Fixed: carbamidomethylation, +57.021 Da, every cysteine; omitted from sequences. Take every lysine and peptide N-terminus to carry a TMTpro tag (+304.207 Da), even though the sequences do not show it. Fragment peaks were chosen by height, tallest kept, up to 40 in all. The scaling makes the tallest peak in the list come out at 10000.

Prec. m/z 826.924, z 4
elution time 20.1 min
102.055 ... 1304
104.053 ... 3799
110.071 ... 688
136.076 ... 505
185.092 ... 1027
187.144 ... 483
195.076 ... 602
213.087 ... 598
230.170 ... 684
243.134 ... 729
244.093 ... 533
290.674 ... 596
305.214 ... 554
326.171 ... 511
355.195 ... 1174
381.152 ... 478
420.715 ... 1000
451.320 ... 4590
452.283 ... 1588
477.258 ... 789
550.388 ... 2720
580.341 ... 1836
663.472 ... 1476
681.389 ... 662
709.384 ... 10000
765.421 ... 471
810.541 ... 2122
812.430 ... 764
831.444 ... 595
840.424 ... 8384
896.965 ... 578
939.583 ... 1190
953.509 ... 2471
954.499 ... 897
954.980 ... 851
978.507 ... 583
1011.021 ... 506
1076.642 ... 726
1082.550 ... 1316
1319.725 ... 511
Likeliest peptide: FQEMIETTLDMDQVENHEFLVK
Conf.: 99%
Modified residues: only the fixed ones
Elemental formula: C134[13C]14H232N30[15N]4O46S2
Matched intensity: 83%
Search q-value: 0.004
Protein: DNA mismatch repair protein Msh2 (Msh2, P43247)
Neutral mass: 3303.667 Da
Marked peaks:
imm E 102.055
imm M 104.053
imm H 110.071
int. IE 243.134
int. DQ 244.093
intact tag 305.214
int. ENH 381.152
y1+ 451.320
b1+ 452.283
y2+ 550.388
b2+ 580.341
y3+ 663.472
a3+ 681.389
b3+ 709.384
y10-NH3++ 765.421
y4+ 810.541
a4+ 812.430
y11++ 831.444
b4+ 840.424
y12++ 896.965
y5+ 939.583
b5+ 953.509
y14++ 1011.021
y6+ 1076.642
b6+ 1082.550
y8+ 1319.725

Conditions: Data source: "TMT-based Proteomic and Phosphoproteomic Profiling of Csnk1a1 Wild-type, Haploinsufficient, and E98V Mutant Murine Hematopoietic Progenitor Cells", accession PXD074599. Material from Mus musculus was analysed. The sample: material: hematopoietic progenitor cells; extract: total proteome; mixed genotypes: Csnk1a1 wild type, heterozygous floxed, haploinsufficient, E98V mutant; fraction: 28. enzyme=trypsin. The mass spectrometer used was Orbitrap Exploris 480, with HCD as the fragmentation method.